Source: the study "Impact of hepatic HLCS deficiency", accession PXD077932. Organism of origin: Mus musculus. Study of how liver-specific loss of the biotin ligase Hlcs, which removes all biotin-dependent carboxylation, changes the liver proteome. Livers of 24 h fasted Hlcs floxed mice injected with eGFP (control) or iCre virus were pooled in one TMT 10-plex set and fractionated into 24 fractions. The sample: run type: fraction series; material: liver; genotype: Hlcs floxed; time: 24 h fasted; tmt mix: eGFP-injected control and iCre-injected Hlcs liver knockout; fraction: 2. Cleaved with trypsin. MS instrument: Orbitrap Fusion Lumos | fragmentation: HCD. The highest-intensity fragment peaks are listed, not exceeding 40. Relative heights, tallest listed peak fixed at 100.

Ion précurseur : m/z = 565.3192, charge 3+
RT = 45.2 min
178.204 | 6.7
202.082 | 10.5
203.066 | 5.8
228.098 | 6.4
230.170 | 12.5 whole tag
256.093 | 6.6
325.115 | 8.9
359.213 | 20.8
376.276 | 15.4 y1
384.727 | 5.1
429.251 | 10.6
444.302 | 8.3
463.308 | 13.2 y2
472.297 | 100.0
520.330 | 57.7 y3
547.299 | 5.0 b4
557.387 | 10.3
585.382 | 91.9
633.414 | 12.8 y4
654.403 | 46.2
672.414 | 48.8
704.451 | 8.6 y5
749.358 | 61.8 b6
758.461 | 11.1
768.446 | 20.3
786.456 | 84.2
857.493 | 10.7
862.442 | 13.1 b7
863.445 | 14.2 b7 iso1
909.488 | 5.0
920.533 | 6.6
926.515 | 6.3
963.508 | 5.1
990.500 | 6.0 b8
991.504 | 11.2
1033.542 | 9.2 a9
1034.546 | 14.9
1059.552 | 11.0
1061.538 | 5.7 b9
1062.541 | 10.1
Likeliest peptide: RNLYSDLQALGSK(tmt) (confidence 0.99)
Modified residues: a TMT 6/10/11-plex tag on K13; Chemical formula: C71[13C]4H125N20[15N]O23; Calculated monoisotopic mass: 1692.9362 Da; Explained intensity: 29%; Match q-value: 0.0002; Taxon: Mus musculus; Neutral mass: 1692.936 Da; Order not shown by the fragments: R1-Y4, S5-D6